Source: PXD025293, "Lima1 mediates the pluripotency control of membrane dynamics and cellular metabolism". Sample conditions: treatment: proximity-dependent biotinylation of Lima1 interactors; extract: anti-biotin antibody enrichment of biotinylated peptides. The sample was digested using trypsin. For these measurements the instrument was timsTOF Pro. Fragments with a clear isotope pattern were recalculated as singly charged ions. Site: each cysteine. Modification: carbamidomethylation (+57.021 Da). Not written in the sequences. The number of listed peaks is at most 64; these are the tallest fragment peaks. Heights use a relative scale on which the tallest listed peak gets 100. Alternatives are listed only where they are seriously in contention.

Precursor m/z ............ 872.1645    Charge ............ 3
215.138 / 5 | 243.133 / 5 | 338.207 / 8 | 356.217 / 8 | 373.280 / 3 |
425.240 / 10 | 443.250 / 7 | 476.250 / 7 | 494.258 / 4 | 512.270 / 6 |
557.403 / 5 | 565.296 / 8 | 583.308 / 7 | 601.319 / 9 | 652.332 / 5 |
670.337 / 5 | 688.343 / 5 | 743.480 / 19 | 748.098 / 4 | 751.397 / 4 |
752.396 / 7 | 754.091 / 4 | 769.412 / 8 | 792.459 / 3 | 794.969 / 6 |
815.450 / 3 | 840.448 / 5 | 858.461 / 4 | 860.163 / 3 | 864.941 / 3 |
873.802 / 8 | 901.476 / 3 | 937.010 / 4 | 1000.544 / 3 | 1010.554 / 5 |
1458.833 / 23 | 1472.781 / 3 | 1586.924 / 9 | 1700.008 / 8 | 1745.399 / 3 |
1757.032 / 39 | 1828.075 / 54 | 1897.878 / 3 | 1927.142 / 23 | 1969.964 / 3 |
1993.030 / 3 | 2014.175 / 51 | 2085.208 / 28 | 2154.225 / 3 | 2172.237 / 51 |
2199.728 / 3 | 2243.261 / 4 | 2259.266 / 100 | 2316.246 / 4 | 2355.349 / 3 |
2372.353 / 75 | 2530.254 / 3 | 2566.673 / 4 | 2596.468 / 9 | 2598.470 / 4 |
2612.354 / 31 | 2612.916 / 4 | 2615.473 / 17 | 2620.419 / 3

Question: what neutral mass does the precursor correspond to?
In daltons, 2613.472, from (m/z − 1.00728) × 3.

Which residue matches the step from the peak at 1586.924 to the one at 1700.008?
The residue mass of leucine or isoleucine (L/I) is 113.084, which matches the gap of 113.084.

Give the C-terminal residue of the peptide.
Lysine (K).

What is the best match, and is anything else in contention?
EIISSASVAGLKPYVENIWALLLK
Confidence in the match: 0.99

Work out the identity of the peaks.
- y(21), 2259.27
- y(22), 2372.35
- y(16), 1828.08
- y(20), 2172.24
- y(18), 2014.18
- y(15), 1757.03
- y(19), 2085.21
- y(12), 1458.83
- y(17), 1927.14
- y(6), 743.48
- b(4)-H2O, 425.24
- y(13), 1586.92
- b(6), 601.32
- b(3), 356.22
- b(8)-H2O, 769.41
- b(3)-H2O, 338.21
- y(14), 1700.01
- b(6)-H2O, 583.31
- b(4), 443.25
- b(5)-H2O, 512.27
- b(7)-H2O, 670.34
- y(5), 557.40
- a(2), 215.14
- b(9)-H2O, 840.45
- b(2), 243.13
- b(11)-H2O, 1010.55
- b(7), 688.34
- b(9), 858.46
- y(20)-H2O, 2154.23
- y(3), 373.28
- y(22)-NH3, 2355.35

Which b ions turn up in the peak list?
b2, b3, b4, b6, b7 and b9.

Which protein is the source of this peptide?
Cullin-associated NEDD8-dissociated protein 1 (Cand1, Q6ZQ38), residues 915 to 938.

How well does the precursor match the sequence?
Referenced to the computed m/z of 872.1667, the error is -2.5 ppm.